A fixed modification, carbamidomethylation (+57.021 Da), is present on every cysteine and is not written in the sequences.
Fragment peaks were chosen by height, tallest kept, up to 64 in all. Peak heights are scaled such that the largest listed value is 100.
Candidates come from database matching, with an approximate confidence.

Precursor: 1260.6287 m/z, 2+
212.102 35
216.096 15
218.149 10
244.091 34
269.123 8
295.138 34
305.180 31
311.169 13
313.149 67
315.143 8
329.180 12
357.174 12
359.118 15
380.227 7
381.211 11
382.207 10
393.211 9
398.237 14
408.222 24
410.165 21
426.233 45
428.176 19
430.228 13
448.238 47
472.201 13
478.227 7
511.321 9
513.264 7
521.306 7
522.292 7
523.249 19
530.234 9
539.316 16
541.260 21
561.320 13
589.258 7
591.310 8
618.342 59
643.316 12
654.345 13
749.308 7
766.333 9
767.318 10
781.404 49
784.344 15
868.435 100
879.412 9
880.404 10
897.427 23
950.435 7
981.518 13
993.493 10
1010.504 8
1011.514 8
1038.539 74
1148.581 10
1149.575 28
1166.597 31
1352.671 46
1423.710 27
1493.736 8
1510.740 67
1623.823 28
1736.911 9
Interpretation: GGEIDPNTLISAWQGISYGIE(+14.02)SAK
Reliability: 0.90
Modifications: methylation on E21
Molecular formula: C112H174N28O38
Monoisotopic mass: 2519.2544 Da
Precursor mass error: -4.6 ppm
Intensity explained: 78%
Bonds covered: 18 of 23
Organism: Flavobacterium johnsoniae
Precursor neutral mass: 2519.243 Da
Peak annotations:
212.102 35 int(PN)
216.096 15 a3
218.149 10 y2
244.091 34 b3
269.123 8 ?
295.138 34 int(PNT-H2O)
305.180 31 y3
311.169 13 ?
313.149 67 int(PNT)
315.143 8 int(WQ)
329.180 12 a4
357.174 12 b4
359.118 15 ?
380.227 7 ?
381.211 11 ?
382.207 10 ?
393.211 9 ?
398.237 14 ?
408.222 24 ?
410.165 21 ?
426.233 45 int(PNTL)
428.176 19 int(DPNT)
430.228 13 y4-H2O
448.238 47 y4
472.201 13 b5
478.227 7 ?
511.321 9 ?
513.264 7 ?
521.306 7 ?
522.292 7 ?
523.249 19 ?
530.234 9 ?
539.316 16 int(PNTLI)
541.260 21 ?
561.320 13 y5
589.258 7 ?
591.310 8 ?
618.342 59 y6
643.316 12 ?
654.345 13 ?
749.308 7 ?
766.333 9 b8-H2O
767.318 10 b8-NH3
781.404 49 y7
784.344 15 b8
868.435 100 y8
879.412 9 b9-H2O
880.404 10 b9-NH3
897.427 23 b9
950.435 7 ?
981.518 13 y9
993.493 10 ?
1010.504 8 b10
1011.514 8 b10 isotope
1038.539 74 y10
1148.581 10 y11-H2O
1149.575 28 y11-NH3
1166.597 31 y11
1352.671 46 y12
1423.710 27 y13
1493.736 8 ?
1510.740 67 y14
1623.823 28 y15
1736.911 9 y16

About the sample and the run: Species sampled: Flavobacterium johnsoniae UW101. Conditions of this sample: strain: UW101; material: soluble fraction; extract: SDS-PAGE gel bands, trypsin digest. Protease for the digest: trypsin. Mass spectrometer used: Orbitrap Fusion Lumos.